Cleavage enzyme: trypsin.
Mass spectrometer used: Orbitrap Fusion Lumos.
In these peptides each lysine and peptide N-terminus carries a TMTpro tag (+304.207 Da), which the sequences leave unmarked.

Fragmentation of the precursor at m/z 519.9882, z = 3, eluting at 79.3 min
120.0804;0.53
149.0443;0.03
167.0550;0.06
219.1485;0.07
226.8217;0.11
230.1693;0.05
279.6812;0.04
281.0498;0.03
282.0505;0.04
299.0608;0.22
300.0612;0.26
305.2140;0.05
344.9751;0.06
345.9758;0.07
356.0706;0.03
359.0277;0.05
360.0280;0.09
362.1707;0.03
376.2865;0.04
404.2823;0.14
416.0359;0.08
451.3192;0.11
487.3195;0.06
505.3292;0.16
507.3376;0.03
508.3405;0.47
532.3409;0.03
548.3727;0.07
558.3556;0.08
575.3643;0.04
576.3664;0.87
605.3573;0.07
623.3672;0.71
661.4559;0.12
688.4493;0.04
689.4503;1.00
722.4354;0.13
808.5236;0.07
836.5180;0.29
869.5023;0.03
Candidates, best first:
1. VTALFVDGK - 99%
Mods: only the fixed ones
Molecular formula: C60[13C]14H122N12[15N]4O19
Monoisotopic mass: 1556.9423 Da
Mass error: +0.3 ppm
Share of listed intensity explained: 78%
Backbone bonds with an ion: 8 of 8
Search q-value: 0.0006
Measured neutral mass: 1556.943 Da
Residues whose order the peaks leave open: none
Annotation: {"y1 +K": 451.3192, "y2 +G": 508.3405, "y3 +D": 623.3672, "y4 +V": 722.4354, "y5 +F": 869.5023, "b1 +V": 404.2823, "b2 +T": 505.3292, "b3 +A": 576.3664, "b4 +L": 689.4503, "b5 +F": 836.5180, "y3-H2O": 605.3573, "b2-H2O": 487.3195, "b3-H2O": 558.3556, "a1": 376.2865, "a3": 548.3727, "a4": 661.4559, "a5": 808.5236, "int FVD": 362.1707, "immonium F": 120.0804, "whole tag": 305.2140}